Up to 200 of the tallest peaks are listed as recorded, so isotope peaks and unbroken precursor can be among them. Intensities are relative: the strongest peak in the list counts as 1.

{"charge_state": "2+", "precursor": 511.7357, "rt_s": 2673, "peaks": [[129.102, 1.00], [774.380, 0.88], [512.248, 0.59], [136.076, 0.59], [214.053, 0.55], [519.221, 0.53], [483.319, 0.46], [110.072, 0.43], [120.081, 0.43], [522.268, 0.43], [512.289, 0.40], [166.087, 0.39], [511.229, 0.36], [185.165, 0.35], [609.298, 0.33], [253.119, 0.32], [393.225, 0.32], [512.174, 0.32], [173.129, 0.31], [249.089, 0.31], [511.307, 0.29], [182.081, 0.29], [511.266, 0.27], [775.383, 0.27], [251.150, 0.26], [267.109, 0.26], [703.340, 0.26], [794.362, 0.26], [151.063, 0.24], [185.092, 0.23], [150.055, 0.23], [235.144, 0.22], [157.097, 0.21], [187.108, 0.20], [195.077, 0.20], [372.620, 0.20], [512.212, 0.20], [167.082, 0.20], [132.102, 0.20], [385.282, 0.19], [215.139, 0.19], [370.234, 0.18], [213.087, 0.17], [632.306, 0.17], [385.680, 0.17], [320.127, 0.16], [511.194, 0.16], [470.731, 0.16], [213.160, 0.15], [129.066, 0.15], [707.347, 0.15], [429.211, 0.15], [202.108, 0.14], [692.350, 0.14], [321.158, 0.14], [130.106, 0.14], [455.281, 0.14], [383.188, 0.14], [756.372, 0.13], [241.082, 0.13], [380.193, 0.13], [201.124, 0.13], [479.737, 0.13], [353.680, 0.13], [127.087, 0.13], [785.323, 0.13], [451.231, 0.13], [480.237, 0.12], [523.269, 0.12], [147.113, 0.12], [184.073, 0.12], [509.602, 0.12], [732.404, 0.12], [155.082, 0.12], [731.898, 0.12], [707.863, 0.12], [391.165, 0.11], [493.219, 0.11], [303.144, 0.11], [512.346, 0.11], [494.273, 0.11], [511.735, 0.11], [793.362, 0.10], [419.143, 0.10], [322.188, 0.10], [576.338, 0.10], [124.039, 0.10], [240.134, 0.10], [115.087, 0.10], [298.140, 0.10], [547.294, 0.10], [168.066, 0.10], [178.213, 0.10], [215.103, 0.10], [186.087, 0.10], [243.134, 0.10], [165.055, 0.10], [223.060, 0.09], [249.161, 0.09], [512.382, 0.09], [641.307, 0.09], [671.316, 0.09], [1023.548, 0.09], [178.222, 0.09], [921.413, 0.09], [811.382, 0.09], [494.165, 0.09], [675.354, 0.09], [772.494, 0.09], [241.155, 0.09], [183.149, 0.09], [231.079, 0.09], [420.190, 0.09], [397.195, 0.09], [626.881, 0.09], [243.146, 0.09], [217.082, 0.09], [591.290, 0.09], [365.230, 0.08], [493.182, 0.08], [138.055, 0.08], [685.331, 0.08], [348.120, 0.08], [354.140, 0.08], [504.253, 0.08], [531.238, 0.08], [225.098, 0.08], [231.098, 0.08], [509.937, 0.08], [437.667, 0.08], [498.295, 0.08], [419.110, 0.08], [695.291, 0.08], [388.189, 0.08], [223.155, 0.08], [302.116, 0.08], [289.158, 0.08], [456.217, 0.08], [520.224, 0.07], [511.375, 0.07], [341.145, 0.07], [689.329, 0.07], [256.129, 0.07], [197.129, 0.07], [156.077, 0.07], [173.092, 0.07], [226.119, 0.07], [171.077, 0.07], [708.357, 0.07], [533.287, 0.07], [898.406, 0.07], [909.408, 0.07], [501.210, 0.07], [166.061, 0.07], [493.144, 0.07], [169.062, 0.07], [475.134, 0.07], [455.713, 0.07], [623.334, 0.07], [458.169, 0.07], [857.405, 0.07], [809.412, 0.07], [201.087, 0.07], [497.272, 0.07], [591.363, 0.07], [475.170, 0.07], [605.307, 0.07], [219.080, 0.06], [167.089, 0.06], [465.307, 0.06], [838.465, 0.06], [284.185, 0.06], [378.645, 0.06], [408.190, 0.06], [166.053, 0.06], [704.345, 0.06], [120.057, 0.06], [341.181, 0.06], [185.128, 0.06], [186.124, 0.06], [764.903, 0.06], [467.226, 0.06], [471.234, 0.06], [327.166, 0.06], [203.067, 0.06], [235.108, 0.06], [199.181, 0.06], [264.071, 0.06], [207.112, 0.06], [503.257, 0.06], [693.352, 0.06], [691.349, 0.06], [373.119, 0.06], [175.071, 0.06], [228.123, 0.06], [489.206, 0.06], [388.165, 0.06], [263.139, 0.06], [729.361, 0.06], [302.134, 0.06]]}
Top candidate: TM(+15.99)AAIHESF
Estimated confidence: very high, 99%
Calculated monoisotopic mass: 1021.4539 Da | Mass error: +2.9 ppm | Intensity explained: 25% | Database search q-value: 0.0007 | Protein: Islet cell autoantigen 1 (ICA1, Q05084) | Location: 248-256 | Species: Homo sapiens | Precursor neutral mass: 1021.457 Da
Interpreted peaks: 110.07 -> imm(H), 120.08 -> imm(F), 166.09 -> y1, 167.09 -> y1 13C, 185.09 -> b2-CH4SO, 231.08 -> b2-H2O, 235.11 -> y2-H2O, 249.09 -> b2, 253.12 -> y2, 256.13 -> b3-CH4SO, 302.12 -> b3-H2O, 320.13 -> b3, 321.16 -> b6++, 322.19 -> internal AIH, 327.17 -> b4-CH4SO, 354.14 -> internal HES, 380.19 -> internal IHE, 385.68 -> b7++, 391.17 -> b4, 393.23 -> internal AAIH, 420.19 -> b8-H2O++, 451.23 -> internal AIHE, 467.23 -> internal IHES, 479.74 -> parent-CH4SO++, 480.24 -> parent-CH4SO++ 13C, 501.21 -> y4-H2O, 504.25 -> b5, 511.74 -> parent++, 519.22 -> y4, 520.22 -> y4 13C, 632.31 -> y5, 641.31 -> b6, 685.33 -> y6-H2O, 703.34 -> y6, 704.35 -> y6 13C, 756.37 -> y7-H2O, 774.38 -> y7, 775.38 -> y7 13C, 921.41 -> y8

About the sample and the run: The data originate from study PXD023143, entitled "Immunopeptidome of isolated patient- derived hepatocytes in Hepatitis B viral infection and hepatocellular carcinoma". Origin (species): Homo sapiens. HLA-I immunoprecipitation from isolated hepatocytes; peptides eluted with 0.15% TFA, 10 kDa filtered, C18/HLB desalted; nanoLC (50 cm C18, 2 h gradient) on Orbitrap Fusion Lumos, positive mode, DDA with HCD fragmentation. Conditions of this sample: extract: HLA-I bound peptides (immunoprecipitation). Digestion protocol: none (no protease). Fragment spectra were generated by HCD and measured on Orbitrap Fusion Lumos.